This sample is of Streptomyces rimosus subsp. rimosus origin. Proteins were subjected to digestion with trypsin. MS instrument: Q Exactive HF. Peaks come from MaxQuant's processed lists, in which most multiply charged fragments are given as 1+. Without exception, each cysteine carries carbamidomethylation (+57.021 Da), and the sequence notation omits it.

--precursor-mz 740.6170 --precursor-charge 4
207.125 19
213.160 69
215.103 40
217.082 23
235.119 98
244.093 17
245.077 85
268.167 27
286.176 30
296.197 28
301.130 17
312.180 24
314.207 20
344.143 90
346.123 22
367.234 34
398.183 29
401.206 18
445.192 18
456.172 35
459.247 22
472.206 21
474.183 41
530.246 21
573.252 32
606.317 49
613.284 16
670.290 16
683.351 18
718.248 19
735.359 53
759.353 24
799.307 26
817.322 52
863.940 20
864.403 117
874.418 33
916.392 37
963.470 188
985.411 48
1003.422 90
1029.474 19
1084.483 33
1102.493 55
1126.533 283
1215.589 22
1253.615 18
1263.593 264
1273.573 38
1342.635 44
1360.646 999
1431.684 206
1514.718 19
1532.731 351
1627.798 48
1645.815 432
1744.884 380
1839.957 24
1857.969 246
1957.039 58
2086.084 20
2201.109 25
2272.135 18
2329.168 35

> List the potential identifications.
SVVDETGADEVIVLTAPHYVEEFFHR, probability 0.99

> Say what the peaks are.
internal PH-CO	207.13
internal VI	213.16
internal VD	215.10
internal DE-CO	217.08
internal PH	235.12
internal GAD	244.09
internal DE	245.08
b3-H2O	268.17
b3	286.18
internal VLT-H2O	296.20
internal HY	301.13
y2	312.18
internal VLT	314.21
internal VDE	344.14
internal DET	346.12
internal PHY	398.18
b4	401.21
internal VDET	445.19
y3	459.25
b5	530.25
y4	606.32
b6-H2O	613.28
y5	735.36
b8	759.35
y14-H2O++	863.94
y6	864.40
y7	963.47
b10-H2O	985.41
b10	1003.42
b11-H2O	1084.48
b11	1102.49
y8	1126.53
y9	1263.59
y10-H2O	1342.64
y10	1360.65
y11	1431.68
y12-H2O	1514.72
y12	1532.73
y13-H2O	1627.80
y13	1645.82
y14	1744.88
y15-H2O	1839.96
y15	1857.97
y16	1957.04
y17	2086.08
y18	2201.11
y19	2272.14
y20	2329.17

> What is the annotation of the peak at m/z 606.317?
The m/z 606.317 peak is y4, meaning the last 4 residues (FFHR), charge 1+.